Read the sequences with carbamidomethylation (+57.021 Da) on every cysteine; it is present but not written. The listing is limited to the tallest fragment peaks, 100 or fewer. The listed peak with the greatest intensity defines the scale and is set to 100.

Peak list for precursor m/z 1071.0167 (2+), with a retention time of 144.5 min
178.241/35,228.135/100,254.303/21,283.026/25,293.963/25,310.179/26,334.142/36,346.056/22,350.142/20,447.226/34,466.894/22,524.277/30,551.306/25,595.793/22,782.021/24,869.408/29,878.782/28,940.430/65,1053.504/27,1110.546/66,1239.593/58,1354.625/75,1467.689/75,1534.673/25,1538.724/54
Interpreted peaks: 228.135 [b2] | 1467.689 [y13] | 1354.625 [y12] | 1110.546 [y10] | 940.430 [y8] | 1239.593 [y11] | 1538.724 [y14] | 334.142 [DFA internal] | 447.226 [IDFA internal] | 524.277 [y4] | 869.408 [y7] | 1053.504 [y9] | 310.179 [y2]
Best candidate: LNIDFALDEGIATEDDVYK
Probability: 99%
Chemical formula: C95H145N21O35
Matched intensity: 70%
Bonds covered: 11 of 18
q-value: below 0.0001
Protein match: N-acyl-aliphatic-L-amino acid amidohydrolase (C06A6.4, Q5WRS4)
Protein positions: 162-180
Species: Caenorhabditis elegans
Neutral mass: 2140.019 Da
Order not fixed by the main ion series: L1-N2, I3-F5, T13-D15, D16-V17, Y18-K19

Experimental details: Origin (species): Caenorhabditis elegans. enzyme=trypsin. These are HCD spectra acquired on Orbitrap Fusion Lumos.